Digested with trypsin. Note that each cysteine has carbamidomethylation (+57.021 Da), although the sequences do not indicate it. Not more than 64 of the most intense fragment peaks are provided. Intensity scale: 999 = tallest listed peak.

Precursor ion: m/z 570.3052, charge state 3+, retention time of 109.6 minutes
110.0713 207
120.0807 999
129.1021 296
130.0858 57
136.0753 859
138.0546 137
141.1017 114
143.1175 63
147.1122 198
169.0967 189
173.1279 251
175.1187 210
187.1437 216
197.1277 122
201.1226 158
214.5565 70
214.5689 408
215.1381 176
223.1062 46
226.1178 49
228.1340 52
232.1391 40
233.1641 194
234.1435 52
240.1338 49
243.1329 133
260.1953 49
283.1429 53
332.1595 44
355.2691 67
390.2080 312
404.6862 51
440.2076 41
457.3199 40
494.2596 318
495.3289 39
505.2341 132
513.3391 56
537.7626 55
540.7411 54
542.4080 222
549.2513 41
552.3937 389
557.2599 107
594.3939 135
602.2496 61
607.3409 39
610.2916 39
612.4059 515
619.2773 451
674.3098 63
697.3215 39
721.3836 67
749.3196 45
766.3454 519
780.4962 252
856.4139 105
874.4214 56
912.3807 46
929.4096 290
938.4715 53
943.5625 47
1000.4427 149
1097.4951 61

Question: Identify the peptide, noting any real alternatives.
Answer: KAVITVPAYFNDSQR - 99%

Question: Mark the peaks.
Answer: {"imm F": 120.0807, "imm Y": 136.0753, "b3-H2O^2+": 141.1017, "internal-PA": 169.0967, "internal-TV-CO": 173.1279, "y1": 175.1187, "internal-IT-CO": 187.1437, "internal-VP": 197.1277, "internal-TV": 201.1226, "internal-IT": 215.1381, "internal-PAY": 332.1595, "y3": 390.2080, "b5-H2O": 495.3289, "y4": 505.2341, "b5": 513.3391, "y9-NH3^2+": 540.7411, "y9^2+": 549.2513, "b6-H2O": 594.3939, "y5-NH3": 602.2496, "b6": 612.4059, "y5": 619.2773, "y6-NH3": 749.3196, "y6": 766.3454, "b8": 780.4962, "y7-NH3": 912.3807, "y7": 929.4096, "b9": 943.5625, "y8": 1000.4427, "y9": 1097.4951}

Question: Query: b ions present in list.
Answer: b5, b6, b8 and b9.